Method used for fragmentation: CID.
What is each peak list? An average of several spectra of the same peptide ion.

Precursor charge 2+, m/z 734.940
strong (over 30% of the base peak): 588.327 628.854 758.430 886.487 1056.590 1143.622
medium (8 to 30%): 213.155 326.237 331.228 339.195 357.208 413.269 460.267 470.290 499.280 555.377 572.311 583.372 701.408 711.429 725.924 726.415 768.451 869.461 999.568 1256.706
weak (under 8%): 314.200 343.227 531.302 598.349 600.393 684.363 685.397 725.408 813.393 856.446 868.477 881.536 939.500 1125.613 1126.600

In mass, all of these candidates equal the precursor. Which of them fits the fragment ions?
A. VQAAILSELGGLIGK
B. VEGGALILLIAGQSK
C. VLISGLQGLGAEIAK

C. Matched b and y ions per candidate: 1 for A, 1 for B and 22 for C.

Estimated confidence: near certain
Peaks accounted for: y8 758.430; y12 1143.622; y9 886.487; y6 588.327; y11 1056.590; y13++ 628.854; b5 470.290; y9-NH3 869.461; y13 1256.706; y7 701.408; b6 583.372; y10 999.568; b2 213.155; b7 711.429; y12++ 572.311; b3 326.237; b4 413.269; b8 768.451; precursor-H2O++ 725.924; a6 555.377; precursor-NH3++ 726.415; y4 460.267; y3 331.228; b9 881.536; y5 531.302; y12-NH3 1126.600; y9-H2O 868.477; y14++ 685.397; y3-NH3 314.200; y12-H2O 1125.613